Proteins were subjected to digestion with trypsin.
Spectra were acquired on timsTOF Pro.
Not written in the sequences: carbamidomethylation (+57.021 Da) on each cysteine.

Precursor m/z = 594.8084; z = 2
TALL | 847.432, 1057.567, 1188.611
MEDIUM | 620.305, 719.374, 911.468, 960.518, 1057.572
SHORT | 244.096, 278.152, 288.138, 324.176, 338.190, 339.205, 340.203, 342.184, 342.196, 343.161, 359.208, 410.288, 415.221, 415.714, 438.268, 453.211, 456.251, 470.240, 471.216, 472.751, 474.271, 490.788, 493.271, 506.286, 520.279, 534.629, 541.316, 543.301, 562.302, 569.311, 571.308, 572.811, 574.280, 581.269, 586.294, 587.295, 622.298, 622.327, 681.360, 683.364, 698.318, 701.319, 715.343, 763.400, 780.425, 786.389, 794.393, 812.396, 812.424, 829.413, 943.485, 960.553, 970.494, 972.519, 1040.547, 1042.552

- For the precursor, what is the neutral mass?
  Evaluating 2 × (m/z − 1.00728) gives 1187.602 Da.

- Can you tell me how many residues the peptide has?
  Residues: 10.

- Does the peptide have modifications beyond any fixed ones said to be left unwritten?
  No, none.

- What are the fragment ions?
  278.152 y2 +MK
620.305 y5 +NEV
719.374 y6 +V
847.432 y7 +Q
960.518 y8 +L
1057.572 y9 +P
342.184 b3 +MPL
470.240 b4 +Q
569.311 b5 +V
812.396 b7 +NE
911.468 b8 +V
829.413 y7-H2O
415.221 y7-H2O^2+
943.485 y8-NH3
1040.547 y9-NH3
520.279 y9-H2O^2+
324.176 b3-H2O
453.211 b4-NH3
794.393 b7-H2O
541.316 a5
586.294 prec-NH3^2+
1188.611 prec
339.205 int(PLQ)
343.161 int(VNE)
438.268 int(PLQV)
471.216 int(QVNE)
681.360 int(PLQVNE)

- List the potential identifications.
  MPLQVNEVMK (0.99)

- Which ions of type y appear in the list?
  y2, y5, y6, y7, y8 and y9.

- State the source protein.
  Vitellogenin domain-containing protein (A0A8C7PGS0, Oncorhynchus mykiss), residues 680 to 689; it is shared, with other genes numbering 10.

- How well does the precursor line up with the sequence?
  m/z calculated: 594.8094. Resulting error: -1.7 ppm.

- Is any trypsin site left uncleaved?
  No missed sites.